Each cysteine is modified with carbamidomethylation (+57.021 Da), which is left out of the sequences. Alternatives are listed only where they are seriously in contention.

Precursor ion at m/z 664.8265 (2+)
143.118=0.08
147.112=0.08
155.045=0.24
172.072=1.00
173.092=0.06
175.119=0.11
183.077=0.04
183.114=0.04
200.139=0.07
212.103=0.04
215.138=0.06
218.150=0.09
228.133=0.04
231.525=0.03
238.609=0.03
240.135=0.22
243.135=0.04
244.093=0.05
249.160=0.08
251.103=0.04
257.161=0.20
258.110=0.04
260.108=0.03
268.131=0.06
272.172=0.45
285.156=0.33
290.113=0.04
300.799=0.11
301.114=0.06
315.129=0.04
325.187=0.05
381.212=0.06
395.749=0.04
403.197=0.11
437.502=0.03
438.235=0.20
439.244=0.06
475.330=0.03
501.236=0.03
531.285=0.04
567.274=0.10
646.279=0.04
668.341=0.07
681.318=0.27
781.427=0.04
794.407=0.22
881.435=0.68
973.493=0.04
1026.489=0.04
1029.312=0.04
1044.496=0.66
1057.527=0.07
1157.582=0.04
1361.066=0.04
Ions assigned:
172.07	b2+
881.44	y8+
1044.50	y9+
285.16	b3+
681.32	y6+
155.05	b2-NH3+
794.41	y7+
438.24	y4+
257.16	a3+
567.27	y5+
218.15	y2+
147.11	y1+
200.14	y2-H2O+
301.11	internal-NEG
381.21	y3+
268.13	b3-NH3+
244.09	internal-NE
1157.58	y10+
251.10	internal-YS
1026.49	y9-H2O+
228.13	internal-NI
Leading candidate: GNIYSINEGYAK
Certainty: 99%
Modifications: none; Precursor mass error: -1.8 ppm; Explained intensity: 66%; Bonds covered: 10 of 11; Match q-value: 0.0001; Taxon: Rattus norvegicus; Precursor neutral mass: 1327.638 Da

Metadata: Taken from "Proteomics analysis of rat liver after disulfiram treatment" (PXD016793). In terms of species, the sample is from Rattus norvegicus. The sample: strain: Sprague-Dawley; material: liver; treatment: disulfiram; dose: 100 mg/kg body weight; medium: standard diet; time: 12 weeks. The protease here was trypsin. Instrument = Q Exactive; fragmentation = HCD.